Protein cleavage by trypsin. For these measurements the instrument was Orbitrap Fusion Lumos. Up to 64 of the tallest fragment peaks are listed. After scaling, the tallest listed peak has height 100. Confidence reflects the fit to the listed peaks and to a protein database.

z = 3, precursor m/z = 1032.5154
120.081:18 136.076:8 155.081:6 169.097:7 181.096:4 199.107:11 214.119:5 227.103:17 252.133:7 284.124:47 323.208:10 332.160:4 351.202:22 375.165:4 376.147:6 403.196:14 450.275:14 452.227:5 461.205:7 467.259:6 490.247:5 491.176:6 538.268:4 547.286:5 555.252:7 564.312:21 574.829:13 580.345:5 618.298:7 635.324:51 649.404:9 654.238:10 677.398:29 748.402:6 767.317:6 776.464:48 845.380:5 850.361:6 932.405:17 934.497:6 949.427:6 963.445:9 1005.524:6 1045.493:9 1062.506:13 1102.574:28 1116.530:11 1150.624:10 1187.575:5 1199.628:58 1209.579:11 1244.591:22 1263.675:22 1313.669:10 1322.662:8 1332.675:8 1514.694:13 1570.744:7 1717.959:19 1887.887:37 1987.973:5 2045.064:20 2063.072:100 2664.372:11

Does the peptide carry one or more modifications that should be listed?
No modifications to list.

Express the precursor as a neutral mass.
In daltons, 3094.524, from (m/z − 1.00728) × 3.

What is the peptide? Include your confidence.
IPYDDYPVVFLPAYENPPAWIPPHER
Match probability: 99%
Could also be: none close

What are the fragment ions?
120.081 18 immonium F
136.076 8 immonium Y
155.081 6 ?
169.097 7 ?
181.096 4 ?
199.107 11 ?
214.119 5 ?
227.103 17 ?
252.133 7 ?
284.124 47 ?
323.208 10 ?
332.160 4 PAY internal
351.202 22 ?
375.165 4 ?
376.147 6 PYD internal
403.196 14 ?
450.275 14 ?
452.227 5 PPAW internal
461.205 7 ?
467.259 6 ?
490.247 5 ?
491.176 6 PYDD internal
538.268 4 y4
547.286 5 ?
555.252 7 ?
564.312 21 ?
574.829 13 ?
580.345 5 ?
618.298 7 y5-NH3
635.324 51 y5
649.404 9 ?
654.238 10 PYDDY internal
677.398 29 ?
748.402 6 y6
767.317 6 b6
776.464 48 ?
845.380 5 ?
850.361 6 ?
932.405 17 ?
934.497 6 ?
949.427 6 ?
963.445 9 b8
1005.524 6 y8
1045.493 9 ?
1062.506 13 b9
1102.574 28 y9
1116.530 11 ?
1150.624 10 ?
1187.575 5 ?
1199.628 58 y10
1209.579 11 b10
1244.591 22 ?
1263.675 22 ?
1313.669 10 y11
1322.662 8 b11
1332.675 8 ?
1514.694 13 ?
1570.744 7 ?
1717.959 19 ?
1887.887 37 ?
1987.973 5 ?
2045.064 20 ?
2063.072 100 ?
2664.372 11 ?

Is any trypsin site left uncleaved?
No missed sites.

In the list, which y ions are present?
y4, y5, y6, y8, y9, y10 and y11.

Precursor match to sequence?
The calculated value is m/z 1032.5149, and the resulting error is +0.5 ppm.